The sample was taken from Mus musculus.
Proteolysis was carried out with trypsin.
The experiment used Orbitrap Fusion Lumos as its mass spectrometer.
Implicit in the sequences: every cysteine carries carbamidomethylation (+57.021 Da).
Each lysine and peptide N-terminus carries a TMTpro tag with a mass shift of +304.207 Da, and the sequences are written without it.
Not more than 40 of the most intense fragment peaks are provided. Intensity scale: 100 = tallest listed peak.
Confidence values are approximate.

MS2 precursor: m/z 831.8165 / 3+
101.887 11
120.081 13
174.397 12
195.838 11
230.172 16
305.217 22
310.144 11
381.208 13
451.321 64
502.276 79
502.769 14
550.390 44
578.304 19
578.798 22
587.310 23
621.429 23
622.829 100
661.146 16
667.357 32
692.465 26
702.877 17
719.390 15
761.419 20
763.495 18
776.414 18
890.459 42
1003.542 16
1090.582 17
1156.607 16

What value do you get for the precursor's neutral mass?
2492.428 Da, calculated as (m/z − 1.00728) × 3.

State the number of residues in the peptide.
It contains 21 residues.

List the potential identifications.
DIGEGNLSTAAAAALAAAAVK
Assignment confidence: high, 99%

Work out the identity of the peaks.
intact tag	305.217
y1	451.321
y2	550.390
y3	621.429
y4	692.465
b4	719.390
y5	763.495
b5	776.414
b6	890.459
b7	1003.542
b8	1090.582

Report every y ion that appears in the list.
y1, y2, y3, y4 and y5.